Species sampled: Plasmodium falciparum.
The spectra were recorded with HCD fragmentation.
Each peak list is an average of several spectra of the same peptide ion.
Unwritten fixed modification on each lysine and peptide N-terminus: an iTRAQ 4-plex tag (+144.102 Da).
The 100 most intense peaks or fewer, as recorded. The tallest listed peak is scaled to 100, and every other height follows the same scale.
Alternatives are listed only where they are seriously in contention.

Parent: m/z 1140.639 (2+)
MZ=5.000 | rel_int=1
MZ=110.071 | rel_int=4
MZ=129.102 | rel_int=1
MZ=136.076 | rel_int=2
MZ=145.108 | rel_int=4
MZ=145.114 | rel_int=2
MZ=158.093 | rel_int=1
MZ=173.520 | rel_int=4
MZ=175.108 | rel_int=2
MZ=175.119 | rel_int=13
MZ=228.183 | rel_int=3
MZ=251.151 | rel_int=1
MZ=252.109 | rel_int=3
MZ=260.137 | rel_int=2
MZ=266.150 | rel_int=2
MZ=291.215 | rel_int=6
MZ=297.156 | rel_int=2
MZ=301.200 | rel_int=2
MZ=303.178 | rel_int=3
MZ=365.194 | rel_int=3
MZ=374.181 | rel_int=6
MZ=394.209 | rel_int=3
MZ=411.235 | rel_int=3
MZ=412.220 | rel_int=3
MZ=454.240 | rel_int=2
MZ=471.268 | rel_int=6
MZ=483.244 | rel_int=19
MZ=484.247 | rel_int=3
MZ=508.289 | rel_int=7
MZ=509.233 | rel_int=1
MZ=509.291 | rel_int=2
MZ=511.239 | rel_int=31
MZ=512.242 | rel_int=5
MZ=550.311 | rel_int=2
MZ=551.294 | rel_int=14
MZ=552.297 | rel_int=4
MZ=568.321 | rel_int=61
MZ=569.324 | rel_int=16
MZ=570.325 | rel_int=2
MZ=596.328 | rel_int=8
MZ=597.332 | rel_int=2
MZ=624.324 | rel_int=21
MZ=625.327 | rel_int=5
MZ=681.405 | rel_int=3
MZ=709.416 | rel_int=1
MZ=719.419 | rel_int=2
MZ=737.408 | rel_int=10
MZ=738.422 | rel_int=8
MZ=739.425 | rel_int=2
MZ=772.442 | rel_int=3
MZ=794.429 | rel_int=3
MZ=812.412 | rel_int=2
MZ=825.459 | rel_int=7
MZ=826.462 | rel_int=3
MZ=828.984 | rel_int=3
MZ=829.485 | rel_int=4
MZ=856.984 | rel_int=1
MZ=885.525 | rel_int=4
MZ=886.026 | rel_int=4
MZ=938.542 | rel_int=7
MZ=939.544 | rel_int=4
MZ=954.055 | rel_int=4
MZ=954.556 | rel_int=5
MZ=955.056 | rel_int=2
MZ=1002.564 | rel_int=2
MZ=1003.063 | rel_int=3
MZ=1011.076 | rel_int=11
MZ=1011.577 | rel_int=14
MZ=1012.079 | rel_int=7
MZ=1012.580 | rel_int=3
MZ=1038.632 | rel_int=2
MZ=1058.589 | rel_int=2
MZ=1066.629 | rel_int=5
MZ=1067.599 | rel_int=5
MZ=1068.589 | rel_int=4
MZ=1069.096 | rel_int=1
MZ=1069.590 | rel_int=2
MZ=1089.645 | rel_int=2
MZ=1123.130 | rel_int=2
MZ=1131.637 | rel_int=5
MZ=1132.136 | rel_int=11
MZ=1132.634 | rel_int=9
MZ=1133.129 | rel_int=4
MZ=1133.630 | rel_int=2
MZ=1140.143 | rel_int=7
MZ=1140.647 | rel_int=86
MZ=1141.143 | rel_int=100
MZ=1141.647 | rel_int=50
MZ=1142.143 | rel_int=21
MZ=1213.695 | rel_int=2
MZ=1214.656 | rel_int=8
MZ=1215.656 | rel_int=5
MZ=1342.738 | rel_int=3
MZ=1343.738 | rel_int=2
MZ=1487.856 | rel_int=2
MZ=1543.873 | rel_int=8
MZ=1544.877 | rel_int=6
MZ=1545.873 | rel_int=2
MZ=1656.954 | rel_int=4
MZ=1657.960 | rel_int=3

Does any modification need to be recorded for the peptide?
No.

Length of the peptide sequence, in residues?
Residue count: 18.

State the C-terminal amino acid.
Arginine, i.e. R.

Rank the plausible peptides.
DNHLLGKFELSGIPPAQR, 99%

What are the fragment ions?
1141.143 prec^2+ iso1 | 1140.647 prec^2+ | 568.321 y5 | 1141.647 prec^2+ iso2 | 511.239 b3 | 624.324 b4 | 1142.143 prec^2+ iso3 | 483.244 a3 | 569.324 y5 iso1 | 551.294 y5-NH3 | 1011.577 y17^2+ iso1 | 175.119 y1 | 1011.076 y17^2+ | 1132.136 prec-NH3^2+ | 737.408 b5 | 1132.634 prec-NH3^2+ iso1 | 1214.656 y11 | 596.328 a4 | 738.422 y7 | 1543.873 y13 | 1012.079 y17^2+ iso2 | 938.542 y9 | 825.459 y8 | 471.268 y4 | 1544.877 y13 iso1 | 374.181 b2 | 625.327 b4 iso1 | 1066.629 b7 | 512.242 b3 iso1 | 1131.637 prec-H2O^2+ | 1215.656 y11 iso1 | 145.108 intact tag | 1133.129 prec-NH3^2+ iso2 | 885.525 y15^2+ | 110.071 imm. H | 552.297 y5-NH3 iso1 | 886.026 y15^2+ iso1 | 1656.954 y14 | 939.544 y9 iso1 | 829.485 y14^2+ iso1 | 826.462 y8 iso1 | 252.109 internal NH | 794.429 b6 | 484.247 a3 iso1 | 828.984 y14^2+ | 1342.738 b9 | 303.178 y2 | 1012.580 y17^2+ iso3 | 365.194 internal NHL | 1657.960 y14 iso1 | 394.209 internal PPAQ | 772.442 y13^2+ | 1003.063 y17-NH3^2+ iso1 | 681.405 y6 | 1002.564 y17-NH3^2+ | 739.425 y7 iso1 | 260.137 b1 | 1545.873 y13 iso2 | 1133.630 prec-NH3^2+ iso3 | 1038.632 a7 | 570.325 y5 iso2 | 454.240 y4-NH3 | 597.332 a4 iso1 | 1213.695 b8 | 1343.738 b9 iso1 | 266.150 internal PPA | 297.156 internal PAQ | 856.984 b13^2+ | 709.416 a5 | 251.151 internal HL | 158.093 y1-NH3

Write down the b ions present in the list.
b1, b2, b3, b4, b5, b6, b7, b8, b9 and b13.

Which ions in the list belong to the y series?
y1, y2, y4, y5, y6, y7, y8, y9, y11, y13, y14, y15 and y17.

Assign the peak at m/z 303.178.
m/z 303.178 represents y2, namely the last 2 residues (QR), charge 1+.